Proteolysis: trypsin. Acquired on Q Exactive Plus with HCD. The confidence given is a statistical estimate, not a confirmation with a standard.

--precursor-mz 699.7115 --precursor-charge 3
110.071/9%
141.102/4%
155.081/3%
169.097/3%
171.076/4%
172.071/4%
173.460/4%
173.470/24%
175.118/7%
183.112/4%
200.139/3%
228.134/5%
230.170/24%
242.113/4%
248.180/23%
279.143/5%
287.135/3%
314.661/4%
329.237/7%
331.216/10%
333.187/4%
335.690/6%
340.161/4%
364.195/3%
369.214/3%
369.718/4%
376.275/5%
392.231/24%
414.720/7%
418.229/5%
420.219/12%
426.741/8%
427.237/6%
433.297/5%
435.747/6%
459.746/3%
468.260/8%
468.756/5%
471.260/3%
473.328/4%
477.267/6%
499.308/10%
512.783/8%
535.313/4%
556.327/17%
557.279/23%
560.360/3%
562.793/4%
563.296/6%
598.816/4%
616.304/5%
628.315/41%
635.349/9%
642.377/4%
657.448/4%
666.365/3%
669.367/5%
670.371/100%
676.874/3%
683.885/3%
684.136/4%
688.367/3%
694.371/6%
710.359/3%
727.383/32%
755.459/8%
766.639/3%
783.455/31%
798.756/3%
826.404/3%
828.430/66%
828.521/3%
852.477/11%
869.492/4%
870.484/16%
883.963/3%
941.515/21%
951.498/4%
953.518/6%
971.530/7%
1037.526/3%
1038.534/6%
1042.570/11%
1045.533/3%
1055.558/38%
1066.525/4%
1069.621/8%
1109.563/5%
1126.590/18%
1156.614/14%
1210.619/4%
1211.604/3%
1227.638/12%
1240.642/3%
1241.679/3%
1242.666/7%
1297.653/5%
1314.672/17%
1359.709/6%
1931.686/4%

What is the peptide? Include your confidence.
{"[TMT6plex]-TPAGNISTANLTVAHSASR": "99%"}

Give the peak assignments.
immonium H 110.071 | internal PA-CO 141.102 | internal PA 169.097 | internal GN 172.071 | y1 175.118 | internal NI-CO 200.139 | internal NI 228.134 | cleaved tag 230.170 | y5²⁺ 279.143 | internal TAN 287.135 | y6²⁺ 314.661 | b1 331.216 | y3 333.187 | internal PAGN 340.161 | y7²⁺ 364.195 | y8²⁺ 414.720 | y4 420.219 | y9²⁺ 471.260 | b3 499.308 | b4 556.327 | y5 557.279 | y6 628.315 | a5 642.377 | b5 670.371 | y7-NH3 710.359 | y7 727.383 | a6 755.459 | b6 783.455 | y8 828.430 | b7-H2O 852.477 | b7 870.484 | y18²⁺ 883.963 | y9 941.515 | b8-H2O 953.518 | b8 971.530 | y10-NH3 1038.534 | b9 1042.570 | y10 1055.558 | y11-NH3 1109.563 | y11 1126.590 | b10 1156.614 | y12-NH3 1210.619 | y12 1227.638 | y13-NH3 1297.653 | y13 1314.672

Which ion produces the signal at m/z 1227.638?
m/z 1227.638 is labelled y12, which refers to the last 12 residues (TANLTVAHSASR), charge 1+.

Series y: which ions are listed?
y1, y3, y4, y5, y6, y7, y8, y9, y10, y11, y12, y13 and y18.

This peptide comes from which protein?
Inorganic pyrophosphatase (CTHT_0054290, G0SBP3, Chaetomium thermophilum), residues 333 to 351.

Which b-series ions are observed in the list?
b1, b3, b4, b5, b6, b7, b8, b9 and b10.